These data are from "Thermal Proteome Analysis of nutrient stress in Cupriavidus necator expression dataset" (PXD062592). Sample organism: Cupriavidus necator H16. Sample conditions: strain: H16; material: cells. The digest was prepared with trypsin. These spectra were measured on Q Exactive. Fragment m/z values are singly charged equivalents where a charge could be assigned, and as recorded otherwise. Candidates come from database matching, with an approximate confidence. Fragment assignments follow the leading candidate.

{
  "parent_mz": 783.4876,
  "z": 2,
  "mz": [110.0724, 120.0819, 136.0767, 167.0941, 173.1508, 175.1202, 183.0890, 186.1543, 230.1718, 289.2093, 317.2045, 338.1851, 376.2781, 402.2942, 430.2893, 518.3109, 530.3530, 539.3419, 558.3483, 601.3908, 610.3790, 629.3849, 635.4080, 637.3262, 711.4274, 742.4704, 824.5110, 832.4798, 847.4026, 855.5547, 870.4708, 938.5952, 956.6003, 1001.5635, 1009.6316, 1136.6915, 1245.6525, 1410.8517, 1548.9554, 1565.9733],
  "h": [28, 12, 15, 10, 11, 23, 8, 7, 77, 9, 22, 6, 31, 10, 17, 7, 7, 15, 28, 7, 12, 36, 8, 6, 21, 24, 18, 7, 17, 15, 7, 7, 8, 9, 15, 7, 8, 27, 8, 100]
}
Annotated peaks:
376.2781  y1+ +K[+229.1629]
539.3419  y2+ +Y
610.3790  y3+ +A
711.4274  y4+ +T
824.5110  y5+ +L
1136.6915  y8+ +QAI
317.2045  b1+ +[+229.1629]-S
430.2893  b2+ +I
558.3483  b3+ +Q
629.3849  b4+ +A
742.4704  b5+ +I
855.5547  b6+ +L
956.6003  b7+ +T
938.5952  b7-H2O+
1009.6316  b8-H2O+
289.2093  a1+
402.2942  a2+
530.3530  a3+
601.3908  a4+
1565.9733  parent+
136.0767  Imm-Y
230.1718  cleaved tag
Top candidate: [+229.1629]-SIQAILTAYK[+229.1629]
ID confidence: near certain, 99%
Modifications: a TMT 6/10/11-plex tag on the N-terminus and a TMT 6/10/11-plex tag on K10
Error: +0.8 ppm
Explained intensity: 71%
Bonds covered: 9 of 9
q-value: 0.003
Protein match: Protein HflK (hflC2, Q0K969)
Species: Cupriavidus necator
Residues whose order the peaks leave open: none